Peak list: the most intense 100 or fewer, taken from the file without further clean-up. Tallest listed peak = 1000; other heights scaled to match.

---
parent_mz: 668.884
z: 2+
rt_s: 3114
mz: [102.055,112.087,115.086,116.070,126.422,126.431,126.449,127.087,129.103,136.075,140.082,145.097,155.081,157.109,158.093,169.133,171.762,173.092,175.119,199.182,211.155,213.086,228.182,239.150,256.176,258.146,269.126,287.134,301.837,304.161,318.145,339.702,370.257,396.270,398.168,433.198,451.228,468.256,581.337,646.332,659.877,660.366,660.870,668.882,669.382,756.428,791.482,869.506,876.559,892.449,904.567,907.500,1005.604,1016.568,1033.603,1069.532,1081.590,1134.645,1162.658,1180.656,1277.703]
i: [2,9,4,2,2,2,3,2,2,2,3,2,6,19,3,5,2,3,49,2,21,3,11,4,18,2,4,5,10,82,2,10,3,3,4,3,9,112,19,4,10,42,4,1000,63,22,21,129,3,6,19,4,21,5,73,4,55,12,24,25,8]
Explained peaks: [(175.119, "y1"), (304.161, "y2"), (433.198, "y3"), (756.428, "y6"), (869.506, "y7"), (1081.590, "y9"), (1180.656, "y10"), (256.176, "b2"), (468.256, "b4"), (581.337, "b5"), (339.702, "b6^2+"), (791.482, "b7"), (904.567, "b8"), (1033.603, "b9"), (1162.658, "b10"), (157.109, "y1-H2O"), (158.093, "y1-NH3"), (287.134, "y2-NH3"), (239.150, "b2-NH3"), (451.228, "b4-NH3"), (1016.568, "b9-NH3"), (228.182, "a2"), (1005.604, "a9"), (1134.645, "a10"), (659.877, "prec-H2O^2+"), (660.366, "prec-NH3^2+"), (668.882, "prec^2+"), (213.086, "int(PD)"), (102.055, "immonium E"), (112.087, "immonium R-NH3"), (660.870, "prec-NH3^2+ isotope"), (669.382, "prec^2+ isotope")]
Likeliest peptide: RVPDLPLLEER
Estimated confidence: high
Modified residues: none; Calculated mass: 1335.7510 Da; Share of listed intensity explained: 94%; Backbone bonds with an ion: 9 of 10; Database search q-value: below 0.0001; From protein: FAD-binding domain-containing protein (SMACR_02762, A0A8S8ZFP4); Position in protein: 503-513; Stretches of unproven order: P3-D4

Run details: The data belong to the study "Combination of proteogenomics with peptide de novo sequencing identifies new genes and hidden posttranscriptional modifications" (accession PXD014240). Taxon: Sordaria macrospora. Sample conditions: strain: R19027 (wild type); genotype: wild type; genome: PRJNA391581; material: mycelium; time: 7 days; medium: BMM liquid medium; method: trypsin digestion, pH 8. Proteolysis was carried out with trypsin.